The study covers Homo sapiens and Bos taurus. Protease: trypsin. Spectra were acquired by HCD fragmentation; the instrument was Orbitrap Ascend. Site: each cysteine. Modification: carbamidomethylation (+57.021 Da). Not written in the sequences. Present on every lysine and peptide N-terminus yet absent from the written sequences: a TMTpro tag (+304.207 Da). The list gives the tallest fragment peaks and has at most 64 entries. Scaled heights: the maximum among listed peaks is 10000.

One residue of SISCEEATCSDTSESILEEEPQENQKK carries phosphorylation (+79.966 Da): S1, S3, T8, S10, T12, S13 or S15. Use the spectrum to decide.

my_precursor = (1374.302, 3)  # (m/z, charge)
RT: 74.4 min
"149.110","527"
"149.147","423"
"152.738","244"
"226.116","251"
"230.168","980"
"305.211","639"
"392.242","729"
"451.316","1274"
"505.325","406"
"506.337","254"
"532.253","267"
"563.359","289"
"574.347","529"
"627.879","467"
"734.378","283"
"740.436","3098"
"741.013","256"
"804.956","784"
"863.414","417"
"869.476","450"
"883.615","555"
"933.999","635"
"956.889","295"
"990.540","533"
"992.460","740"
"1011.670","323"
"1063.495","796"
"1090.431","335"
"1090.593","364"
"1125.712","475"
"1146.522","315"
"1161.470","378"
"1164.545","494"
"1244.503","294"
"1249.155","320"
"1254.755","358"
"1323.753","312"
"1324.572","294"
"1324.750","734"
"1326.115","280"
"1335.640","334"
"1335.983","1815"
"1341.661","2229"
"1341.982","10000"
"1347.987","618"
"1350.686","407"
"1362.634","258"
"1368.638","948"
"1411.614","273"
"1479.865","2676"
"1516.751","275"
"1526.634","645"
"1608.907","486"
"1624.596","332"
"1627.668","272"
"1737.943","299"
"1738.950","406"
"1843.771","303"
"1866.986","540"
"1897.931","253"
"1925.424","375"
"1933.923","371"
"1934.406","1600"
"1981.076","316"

Agreement with b1 at 392.242 and b2 at 505.325 is found for S3 but not for S1. On the basis of b6 at 1090.431 and b7 at 1161.470, the site that fits is S3, not T8. Supporting ion data: b6 at 1090.431 and b7 at 1161.470. Fit: S3, not S10. The modification is placed on S3, which gives SIS(ph)CEEATCSDTSESILEEEPQENQKK.

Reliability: near certain
Annotated peaks: 451.316 y1, 883.615 y2, 1011.670 y3, 506.337 y3 2+, 1125.712 y4, 563.359 y4 2+, 1254.755 y5, 627.879 y5 2+, 1479.865 y7, 740.436 y7 2+, 1608.907 y8, 804.956 y8 2+, 1737.943 y9, 869.476 y9 2+, 1866.986 y10, 933.999 y10 2+, 990.540 y11 2+, 1090.593 y13 2+, 1249.155 y16 2+, 392.242 b1, 505.325 b2, 1090.431 b6, 1161.470 b7, 1624.596 b11, 574.347 b3-H3PO4, 734.378 b4-H3PO4, 863.414 b5-H3PO4, 992.460 b6-H3PO4, 1063.495 b7-H3PO4, 1164.545 b8-H3PO4, 1244.503 b8-H2O, 1324.572 b9-H3PO4, 1526.634 b11-H3PO4, 1627.668 b12-H3PO4, 1368.638 p-NH3 3+, 226.116 int(PQ), 305.211 intact tag, 1738.950 y9 isotope